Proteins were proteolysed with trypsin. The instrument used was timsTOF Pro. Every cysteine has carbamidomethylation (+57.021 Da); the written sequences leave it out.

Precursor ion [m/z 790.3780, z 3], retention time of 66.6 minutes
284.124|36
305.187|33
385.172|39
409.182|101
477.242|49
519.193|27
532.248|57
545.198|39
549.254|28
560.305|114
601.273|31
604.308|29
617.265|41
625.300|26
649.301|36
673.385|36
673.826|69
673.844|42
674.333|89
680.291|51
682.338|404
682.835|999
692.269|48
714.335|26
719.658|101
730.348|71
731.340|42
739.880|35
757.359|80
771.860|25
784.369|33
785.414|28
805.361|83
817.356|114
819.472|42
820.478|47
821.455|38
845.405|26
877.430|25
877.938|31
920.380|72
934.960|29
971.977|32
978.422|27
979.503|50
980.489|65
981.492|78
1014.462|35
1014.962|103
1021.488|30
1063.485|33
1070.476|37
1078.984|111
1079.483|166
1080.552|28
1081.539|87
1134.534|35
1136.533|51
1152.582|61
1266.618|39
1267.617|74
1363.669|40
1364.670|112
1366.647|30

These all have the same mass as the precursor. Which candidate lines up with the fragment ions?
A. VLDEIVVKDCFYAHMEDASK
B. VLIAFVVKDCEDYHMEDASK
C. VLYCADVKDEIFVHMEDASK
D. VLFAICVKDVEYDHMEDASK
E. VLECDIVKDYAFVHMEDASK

VLECDIVKDYAFVHMEDASK, labeled E. For the b and y ions, the match counts are 8 for A, 7 for B, 9 for C, 7 for D and 14 for E.

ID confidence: 99%
Peak labels: 305.187 is y3, 409.182 is y7^2+, 532.248 is y9^2+, 549.254 is y5, 617.265 is b5, 649.301 is y11^2+, 680.291 is y6, 719.658 is y18^3+, 730.348 is b6, 757.359 is y19^3+, 784.369 is precursor-H2O^3+, 817.356 is y7, 845.405 is b14^2+, 1014.462 is y17^2+, 1063.485 is y9, 1070.476 is y18-NH3^2+, 1078.984 is y18^2+, 1079.483 is y18^2+ M+1, 1134.534 is y10